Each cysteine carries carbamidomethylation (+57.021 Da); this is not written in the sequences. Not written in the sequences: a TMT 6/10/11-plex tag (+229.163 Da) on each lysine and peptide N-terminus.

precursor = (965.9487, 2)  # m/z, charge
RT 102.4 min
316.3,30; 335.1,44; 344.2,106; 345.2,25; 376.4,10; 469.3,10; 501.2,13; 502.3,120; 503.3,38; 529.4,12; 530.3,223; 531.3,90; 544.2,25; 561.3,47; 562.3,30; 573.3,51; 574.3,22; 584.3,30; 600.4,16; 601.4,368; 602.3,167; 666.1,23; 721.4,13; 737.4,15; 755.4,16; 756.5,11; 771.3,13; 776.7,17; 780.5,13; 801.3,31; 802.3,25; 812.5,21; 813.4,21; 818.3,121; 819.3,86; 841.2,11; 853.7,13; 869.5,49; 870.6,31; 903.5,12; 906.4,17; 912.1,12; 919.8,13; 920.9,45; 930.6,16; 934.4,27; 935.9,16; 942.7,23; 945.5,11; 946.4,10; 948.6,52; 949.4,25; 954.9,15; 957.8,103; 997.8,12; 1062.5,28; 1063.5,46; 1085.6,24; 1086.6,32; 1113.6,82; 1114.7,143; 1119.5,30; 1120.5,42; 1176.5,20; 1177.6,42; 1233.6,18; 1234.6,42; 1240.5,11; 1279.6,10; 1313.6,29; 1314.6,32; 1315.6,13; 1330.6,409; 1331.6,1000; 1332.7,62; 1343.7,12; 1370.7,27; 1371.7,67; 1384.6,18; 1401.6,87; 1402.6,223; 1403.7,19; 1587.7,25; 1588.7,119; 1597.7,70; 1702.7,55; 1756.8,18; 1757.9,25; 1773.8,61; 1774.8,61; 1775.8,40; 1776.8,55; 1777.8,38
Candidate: NWAPGGGPFPCPECR, probability 99%
Modified residues: only the fixed ones; Molecular formula: C82[13C]4H124N23[15N]O23S2; Monoisotopic mass: 1929.8817 Da; Error: +0.6 ppm; Explained intensity: 44%; Bonds covered: 8 of 14; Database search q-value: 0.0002
Fragment ions: {"a1": 316.3, "y2": 335.1, "b1": 344.2, "a2": 502.3, "b2": 530.3, "b2+i": 531.3, "y4-NH3": 544.2, "y4": 561.3, "a3": 573.3, "b3-NH3": 584.3, "b3": 601.4, "b3+i": 602.3, "y6-NH3": 801.3, "b6": 812.5, "y6": 818.3, "b7": 869.5, "b7+i": 870.6, "b8-H2O": 948.6, "precursor-NH3²⁺": 957.8, "y8": 1062.5, "a9": 1085.6, "b9": 1113.6, "y9": 1119.5, "y12-NH3": 1313.6, "y12": 1330.6, "b11": 1370.7, "y13": 1401.6, "y14": 1587.7}

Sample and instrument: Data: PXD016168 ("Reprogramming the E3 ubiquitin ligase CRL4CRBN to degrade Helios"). Species sampled: Homo sapiens. Enzymatic digestion was performed using trypsin. The measurements used Orbitrap Fusion Lumos as the mass spectrometer and CID for fragmentation. The fragment scans are low resolution (about ±0.5 m/z).